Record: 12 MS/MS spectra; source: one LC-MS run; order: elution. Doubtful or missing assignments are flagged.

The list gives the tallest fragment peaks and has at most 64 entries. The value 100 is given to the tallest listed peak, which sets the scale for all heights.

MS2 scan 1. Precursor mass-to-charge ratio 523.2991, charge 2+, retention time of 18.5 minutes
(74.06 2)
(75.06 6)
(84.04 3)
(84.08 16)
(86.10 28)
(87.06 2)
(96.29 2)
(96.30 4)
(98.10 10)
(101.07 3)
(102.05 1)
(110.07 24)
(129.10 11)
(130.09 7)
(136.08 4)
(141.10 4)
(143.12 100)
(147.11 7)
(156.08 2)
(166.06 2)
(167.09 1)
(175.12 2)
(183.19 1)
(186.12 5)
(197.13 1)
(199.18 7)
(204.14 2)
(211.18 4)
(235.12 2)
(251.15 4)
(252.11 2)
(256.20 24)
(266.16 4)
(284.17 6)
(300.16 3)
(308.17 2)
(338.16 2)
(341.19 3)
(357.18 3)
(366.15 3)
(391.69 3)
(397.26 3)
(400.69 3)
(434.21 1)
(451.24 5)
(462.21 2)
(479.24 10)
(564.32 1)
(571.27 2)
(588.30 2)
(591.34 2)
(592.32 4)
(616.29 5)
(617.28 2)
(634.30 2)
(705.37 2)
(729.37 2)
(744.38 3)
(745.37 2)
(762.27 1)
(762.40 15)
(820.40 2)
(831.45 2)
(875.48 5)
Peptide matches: none found

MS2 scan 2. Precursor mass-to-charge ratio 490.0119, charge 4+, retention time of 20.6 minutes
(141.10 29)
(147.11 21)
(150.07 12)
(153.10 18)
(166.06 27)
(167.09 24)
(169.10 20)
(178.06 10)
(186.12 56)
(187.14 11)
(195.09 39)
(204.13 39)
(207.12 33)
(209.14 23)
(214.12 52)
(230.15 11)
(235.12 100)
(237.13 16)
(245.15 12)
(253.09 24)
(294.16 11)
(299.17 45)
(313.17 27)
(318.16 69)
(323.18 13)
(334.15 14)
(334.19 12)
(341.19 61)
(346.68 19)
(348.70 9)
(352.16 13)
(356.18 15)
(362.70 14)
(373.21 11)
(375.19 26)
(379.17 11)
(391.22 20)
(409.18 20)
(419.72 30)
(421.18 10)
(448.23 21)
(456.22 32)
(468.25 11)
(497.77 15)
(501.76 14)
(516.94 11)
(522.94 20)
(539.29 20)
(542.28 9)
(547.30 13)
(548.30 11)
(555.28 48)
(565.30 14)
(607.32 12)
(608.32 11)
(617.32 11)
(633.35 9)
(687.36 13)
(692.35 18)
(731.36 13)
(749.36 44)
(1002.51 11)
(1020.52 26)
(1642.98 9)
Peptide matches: no peptide assigned

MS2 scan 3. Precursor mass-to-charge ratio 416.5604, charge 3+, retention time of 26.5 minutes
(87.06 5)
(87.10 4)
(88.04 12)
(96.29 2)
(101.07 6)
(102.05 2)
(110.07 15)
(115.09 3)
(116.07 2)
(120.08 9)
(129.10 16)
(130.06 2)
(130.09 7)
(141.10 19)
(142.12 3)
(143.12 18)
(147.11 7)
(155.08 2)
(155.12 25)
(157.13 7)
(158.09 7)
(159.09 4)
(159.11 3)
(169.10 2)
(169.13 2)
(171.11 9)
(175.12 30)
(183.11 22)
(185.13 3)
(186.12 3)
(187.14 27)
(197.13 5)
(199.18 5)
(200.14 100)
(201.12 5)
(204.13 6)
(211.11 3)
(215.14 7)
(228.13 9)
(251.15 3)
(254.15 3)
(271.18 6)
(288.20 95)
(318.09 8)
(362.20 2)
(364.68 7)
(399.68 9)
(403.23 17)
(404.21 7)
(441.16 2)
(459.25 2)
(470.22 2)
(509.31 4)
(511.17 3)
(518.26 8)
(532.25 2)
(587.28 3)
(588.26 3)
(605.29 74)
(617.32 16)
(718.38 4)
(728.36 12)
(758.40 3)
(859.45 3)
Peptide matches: {"TQTIRSASDIR": 0.75}
Ions assigned:
(87.06 5) none
(87.10 4) none
(88.04 12) imm(D)
(96.29 2) none
(101.07 6) imm(Q)
(102.05 2) none
(110.07 15) none
(115.09 3) none
(116.07 2) none
(120.08 9) none
(129.10 16) none
(130.06 2) none
(130.09 7) none
(141.10 19) none
(142.12 3) none
(143.12 18) none
(147.11 7) none
(155.08 2) none
(155.12 25) none
(157.13 7) none
(158.09 7) y1-NH3
(159.09 4) none
(159.11 3) none
(169.10 2) none
(169.13 2) none
(171.11 9) none
(175.12 30) y1
(183.11 22) none
(185.13 3) none
(186.12 3) none
(187.14 27) none
(197.13 5) none
(199.18 5) none
(200.14 100) none
(201.12 5) none
(204.13 6) none
(211.11 3) none
(215.14 7) none
(228.13 9) none
(251.15 3) none
(254.15 3) none
(271.18 6) y2-NH3
(288.20 95) y2
(318.09 8) none
(362.20 2) none
(364.68 7) none
(399.68 9) none
(403.23 17) y3
(404.21 7) none
(441.16 2) none
(459.25 2) none
(470.22 2) none
(509.31 4) none
(511.17 3) none
(518.26 8) none
(532.25 2) none
(587.28 3) none
(588.26 3) none
(605.29 74) none
(617.32 16) none
(718.38 4) none
(728.36 12) none
(758.40 3) none
(859.45 3) none

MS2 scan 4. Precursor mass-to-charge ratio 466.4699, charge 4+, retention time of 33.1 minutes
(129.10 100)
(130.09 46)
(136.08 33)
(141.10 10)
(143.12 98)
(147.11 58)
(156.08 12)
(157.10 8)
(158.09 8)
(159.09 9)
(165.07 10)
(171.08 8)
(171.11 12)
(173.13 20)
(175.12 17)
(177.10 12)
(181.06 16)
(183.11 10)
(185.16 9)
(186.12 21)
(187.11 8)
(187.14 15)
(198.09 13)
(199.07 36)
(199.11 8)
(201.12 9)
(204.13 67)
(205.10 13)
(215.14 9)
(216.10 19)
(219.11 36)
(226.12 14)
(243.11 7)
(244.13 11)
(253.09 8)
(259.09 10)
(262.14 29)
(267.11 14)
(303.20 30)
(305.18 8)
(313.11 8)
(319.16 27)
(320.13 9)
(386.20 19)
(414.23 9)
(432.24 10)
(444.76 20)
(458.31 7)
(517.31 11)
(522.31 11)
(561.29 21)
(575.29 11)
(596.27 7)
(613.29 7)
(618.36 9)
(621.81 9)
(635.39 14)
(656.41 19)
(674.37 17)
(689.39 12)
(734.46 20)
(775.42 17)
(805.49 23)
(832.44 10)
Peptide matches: none found

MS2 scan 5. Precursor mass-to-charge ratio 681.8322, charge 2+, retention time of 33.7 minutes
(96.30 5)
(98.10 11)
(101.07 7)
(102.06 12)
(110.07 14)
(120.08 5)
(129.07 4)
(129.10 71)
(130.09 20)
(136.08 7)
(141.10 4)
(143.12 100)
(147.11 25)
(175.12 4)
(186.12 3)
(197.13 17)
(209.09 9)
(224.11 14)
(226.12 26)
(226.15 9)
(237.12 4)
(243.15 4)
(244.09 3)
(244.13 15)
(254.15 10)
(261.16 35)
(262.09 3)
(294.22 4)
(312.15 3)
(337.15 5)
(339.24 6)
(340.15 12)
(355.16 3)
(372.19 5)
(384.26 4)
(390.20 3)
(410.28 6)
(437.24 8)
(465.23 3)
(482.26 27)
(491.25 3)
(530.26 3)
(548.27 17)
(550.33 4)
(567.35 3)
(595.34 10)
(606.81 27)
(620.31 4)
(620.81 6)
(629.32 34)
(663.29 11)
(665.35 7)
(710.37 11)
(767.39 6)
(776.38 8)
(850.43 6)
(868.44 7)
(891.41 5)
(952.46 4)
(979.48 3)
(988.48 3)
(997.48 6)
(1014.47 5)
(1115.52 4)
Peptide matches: no reliable match

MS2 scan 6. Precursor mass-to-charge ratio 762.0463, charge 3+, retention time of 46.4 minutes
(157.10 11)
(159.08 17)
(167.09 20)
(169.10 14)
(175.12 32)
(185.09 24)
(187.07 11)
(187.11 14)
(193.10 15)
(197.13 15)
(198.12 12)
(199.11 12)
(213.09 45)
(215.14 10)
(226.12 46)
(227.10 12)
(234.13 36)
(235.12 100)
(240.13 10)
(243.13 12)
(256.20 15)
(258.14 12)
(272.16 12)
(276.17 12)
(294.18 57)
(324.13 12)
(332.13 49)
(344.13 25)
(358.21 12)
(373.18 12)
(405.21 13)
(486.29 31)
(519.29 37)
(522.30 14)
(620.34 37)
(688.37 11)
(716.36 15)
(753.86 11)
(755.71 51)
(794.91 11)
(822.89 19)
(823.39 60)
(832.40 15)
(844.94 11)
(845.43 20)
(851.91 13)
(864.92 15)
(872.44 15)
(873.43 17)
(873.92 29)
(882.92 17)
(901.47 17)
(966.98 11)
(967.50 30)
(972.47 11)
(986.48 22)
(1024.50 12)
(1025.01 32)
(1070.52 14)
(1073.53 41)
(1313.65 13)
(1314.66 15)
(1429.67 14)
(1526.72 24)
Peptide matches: unassigned

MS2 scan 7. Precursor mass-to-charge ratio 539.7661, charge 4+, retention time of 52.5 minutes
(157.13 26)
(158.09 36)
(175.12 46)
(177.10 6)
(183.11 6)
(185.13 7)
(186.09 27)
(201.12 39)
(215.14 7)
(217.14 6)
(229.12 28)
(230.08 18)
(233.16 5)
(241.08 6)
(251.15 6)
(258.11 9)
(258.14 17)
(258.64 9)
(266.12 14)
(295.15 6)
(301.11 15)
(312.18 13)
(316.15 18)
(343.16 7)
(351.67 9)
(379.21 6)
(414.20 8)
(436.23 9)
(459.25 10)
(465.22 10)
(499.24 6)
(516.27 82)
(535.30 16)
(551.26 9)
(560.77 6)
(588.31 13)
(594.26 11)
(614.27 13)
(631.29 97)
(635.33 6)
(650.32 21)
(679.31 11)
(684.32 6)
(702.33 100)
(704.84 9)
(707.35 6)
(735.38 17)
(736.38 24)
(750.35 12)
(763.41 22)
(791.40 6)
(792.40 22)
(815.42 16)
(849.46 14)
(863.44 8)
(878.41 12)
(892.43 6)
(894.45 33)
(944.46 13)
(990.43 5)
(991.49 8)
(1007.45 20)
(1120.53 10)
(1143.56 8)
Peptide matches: no reliable match

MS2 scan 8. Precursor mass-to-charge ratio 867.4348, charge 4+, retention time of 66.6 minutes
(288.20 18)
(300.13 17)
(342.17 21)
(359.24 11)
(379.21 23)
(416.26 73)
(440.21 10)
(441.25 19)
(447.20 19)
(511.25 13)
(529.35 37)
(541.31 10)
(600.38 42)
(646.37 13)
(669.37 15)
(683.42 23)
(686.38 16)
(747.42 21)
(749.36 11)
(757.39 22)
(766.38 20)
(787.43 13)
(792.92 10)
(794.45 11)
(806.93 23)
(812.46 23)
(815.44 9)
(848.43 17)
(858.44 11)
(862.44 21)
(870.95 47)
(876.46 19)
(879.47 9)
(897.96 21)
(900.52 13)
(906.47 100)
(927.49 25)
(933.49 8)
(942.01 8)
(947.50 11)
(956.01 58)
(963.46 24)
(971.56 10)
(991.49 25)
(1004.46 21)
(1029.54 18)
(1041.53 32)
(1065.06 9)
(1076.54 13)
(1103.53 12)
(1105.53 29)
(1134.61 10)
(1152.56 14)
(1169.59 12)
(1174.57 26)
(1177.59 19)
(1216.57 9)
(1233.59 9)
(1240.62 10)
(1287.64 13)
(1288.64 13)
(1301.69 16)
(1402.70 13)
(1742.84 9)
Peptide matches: not identified
Seems to contain ions of: IVEFIEKPDQPQTLDSDIMAVGR/3 at m/z 867.78, with y6 646.37, y8 848.43, y9 963.46, y10 1076.54, y11 1177.59, y13 1402.70, y16 1742.84

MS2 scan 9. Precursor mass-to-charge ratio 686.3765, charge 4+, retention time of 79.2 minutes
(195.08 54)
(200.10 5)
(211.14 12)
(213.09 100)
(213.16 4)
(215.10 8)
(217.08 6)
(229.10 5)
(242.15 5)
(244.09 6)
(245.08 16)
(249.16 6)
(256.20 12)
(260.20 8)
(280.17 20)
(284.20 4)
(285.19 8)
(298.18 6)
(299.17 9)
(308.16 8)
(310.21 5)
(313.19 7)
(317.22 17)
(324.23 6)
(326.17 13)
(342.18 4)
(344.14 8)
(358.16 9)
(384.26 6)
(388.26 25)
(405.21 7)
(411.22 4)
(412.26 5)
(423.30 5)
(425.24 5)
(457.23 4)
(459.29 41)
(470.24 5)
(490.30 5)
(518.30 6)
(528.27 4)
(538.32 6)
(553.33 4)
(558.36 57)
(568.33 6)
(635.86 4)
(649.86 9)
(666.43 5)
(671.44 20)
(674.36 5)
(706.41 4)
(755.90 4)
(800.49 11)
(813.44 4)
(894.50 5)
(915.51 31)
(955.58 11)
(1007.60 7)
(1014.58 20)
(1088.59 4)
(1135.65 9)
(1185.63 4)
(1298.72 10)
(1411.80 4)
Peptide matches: no peptide assigned

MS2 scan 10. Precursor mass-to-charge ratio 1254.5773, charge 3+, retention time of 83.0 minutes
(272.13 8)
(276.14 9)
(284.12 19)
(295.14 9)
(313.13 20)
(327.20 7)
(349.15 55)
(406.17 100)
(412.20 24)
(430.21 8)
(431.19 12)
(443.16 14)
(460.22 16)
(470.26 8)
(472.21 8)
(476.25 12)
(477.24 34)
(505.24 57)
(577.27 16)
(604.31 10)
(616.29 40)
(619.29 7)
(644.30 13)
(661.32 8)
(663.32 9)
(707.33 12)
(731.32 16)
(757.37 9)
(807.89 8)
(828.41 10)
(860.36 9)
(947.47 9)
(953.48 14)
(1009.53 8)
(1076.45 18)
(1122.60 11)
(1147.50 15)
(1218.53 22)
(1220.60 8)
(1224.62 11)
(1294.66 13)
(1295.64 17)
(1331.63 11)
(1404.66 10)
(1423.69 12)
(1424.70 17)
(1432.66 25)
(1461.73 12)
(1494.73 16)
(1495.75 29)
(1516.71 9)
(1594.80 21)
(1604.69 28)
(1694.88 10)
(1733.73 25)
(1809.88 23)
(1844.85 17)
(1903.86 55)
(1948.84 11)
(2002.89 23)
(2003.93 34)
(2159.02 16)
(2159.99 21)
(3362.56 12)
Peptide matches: unidentified

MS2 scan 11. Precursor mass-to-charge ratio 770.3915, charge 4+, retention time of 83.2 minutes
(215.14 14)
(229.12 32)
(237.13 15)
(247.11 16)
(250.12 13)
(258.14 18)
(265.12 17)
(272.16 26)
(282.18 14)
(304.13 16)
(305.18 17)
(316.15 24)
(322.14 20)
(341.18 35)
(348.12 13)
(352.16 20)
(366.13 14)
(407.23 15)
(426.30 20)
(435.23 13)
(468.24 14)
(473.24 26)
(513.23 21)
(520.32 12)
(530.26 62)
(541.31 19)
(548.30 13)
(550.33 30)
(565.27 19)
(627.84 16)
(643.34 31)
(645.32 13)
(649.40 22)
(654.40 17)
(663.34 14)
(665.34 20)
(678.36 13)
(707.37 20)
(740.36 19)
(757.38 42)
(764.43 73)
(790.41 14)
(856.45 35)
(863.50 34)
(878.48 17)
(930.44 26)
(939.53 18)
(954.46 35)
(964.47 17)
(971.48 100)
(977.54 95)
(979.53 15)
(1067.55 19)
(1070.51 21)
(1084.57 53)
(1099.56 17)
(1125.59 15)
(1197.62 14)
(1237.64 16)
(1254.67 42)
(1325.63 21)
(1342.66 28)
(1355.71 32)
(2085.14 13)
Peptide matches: not identified

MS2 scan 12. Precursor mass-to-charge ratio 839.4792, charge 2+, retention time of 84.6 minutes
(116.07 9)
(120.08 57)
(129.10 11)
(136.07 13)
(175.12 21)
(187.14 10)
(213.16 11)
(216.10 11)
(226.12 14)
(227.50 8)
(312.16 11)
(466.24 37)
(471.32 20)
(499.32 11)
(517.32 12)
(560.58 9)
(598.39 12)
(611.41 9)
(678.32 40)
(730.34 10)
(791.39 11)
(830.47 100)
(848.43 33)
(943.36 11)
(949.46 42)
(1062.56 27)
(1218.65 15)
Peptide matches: unknown

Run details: Origin (species): Escherichia coli. Proteins were subjected to digestion with trypsin. Instrument and fragmentation method: Q Exactive, HCD.